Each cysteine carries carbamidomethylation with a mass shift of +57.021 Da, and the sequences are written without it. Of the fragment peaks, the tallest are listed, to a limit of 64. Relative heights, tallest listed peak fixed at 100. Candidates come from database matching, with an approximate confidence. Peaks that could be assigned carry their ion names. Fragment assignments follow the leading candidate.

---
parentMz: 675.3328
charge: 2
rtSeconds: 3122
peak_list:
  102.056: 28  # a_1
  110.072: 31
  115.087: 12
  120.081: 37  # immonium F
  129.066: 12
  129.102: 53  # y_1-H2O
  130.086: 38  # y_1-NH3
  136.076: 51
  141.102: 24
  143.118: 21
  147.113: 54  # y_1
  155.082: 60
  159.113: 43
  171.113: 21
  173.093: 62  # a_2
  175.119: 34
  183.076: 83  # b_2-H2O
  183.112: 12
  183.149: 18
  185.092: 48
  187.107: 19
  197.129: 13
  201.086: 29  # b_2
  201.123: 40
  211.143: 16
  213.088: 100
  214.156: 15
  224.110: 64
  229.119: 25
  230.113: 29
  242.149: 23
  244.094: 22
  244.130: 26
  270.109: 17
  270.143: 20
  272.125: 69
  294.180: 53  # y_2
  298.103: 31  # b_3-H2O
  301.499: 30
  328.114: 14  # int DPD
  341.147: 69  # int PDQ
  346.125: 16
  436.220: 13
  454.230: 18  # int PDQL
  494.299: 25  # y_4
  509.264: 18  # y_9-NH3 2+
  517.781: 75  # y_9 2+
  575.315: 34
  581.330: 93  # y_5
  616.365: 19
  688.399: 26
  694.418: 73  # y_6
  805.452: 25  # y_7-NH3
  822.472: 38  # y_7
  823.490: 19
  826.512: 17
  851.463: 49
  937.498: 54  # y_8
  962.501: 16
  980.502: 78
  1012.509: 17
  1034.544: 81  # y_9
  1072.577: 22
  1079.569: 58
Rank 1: EADPDQLSSLFK (0.99)
PTMs: none
Formula: C59H92N14O22
Monoisotopic mass: 1348.6511 Da
Mass error: -0.0 ppm
Bond coverage: 9 of 11
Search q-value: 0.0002
Species: Streptomyces peucetius
Neutral mass: 1348.651 Da
Looks chimeric with: DGVVEYLEVTAR (2+), giving y_1 175.119, b_3 272.125, y_5 575.315, y_6 688.399, y_7 851.463, y_8 980.502, y_9 1079.569

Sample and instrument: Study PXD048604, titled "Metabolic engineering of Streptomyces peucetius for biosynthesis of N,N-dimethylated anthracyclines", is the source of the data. The analysed material came from Streptomyces peucetius subsp. caesius. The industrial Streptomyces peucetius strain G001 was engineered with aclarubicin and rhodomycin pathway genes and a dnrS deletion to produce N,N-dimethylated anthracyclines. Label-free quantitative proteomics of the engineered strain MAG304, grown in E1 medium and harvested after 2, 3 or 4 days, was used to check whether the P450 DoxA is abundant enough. The proteins underwent trypsin digestion. Instrument used: Q Exactive HF. Fragmentation used: HCD.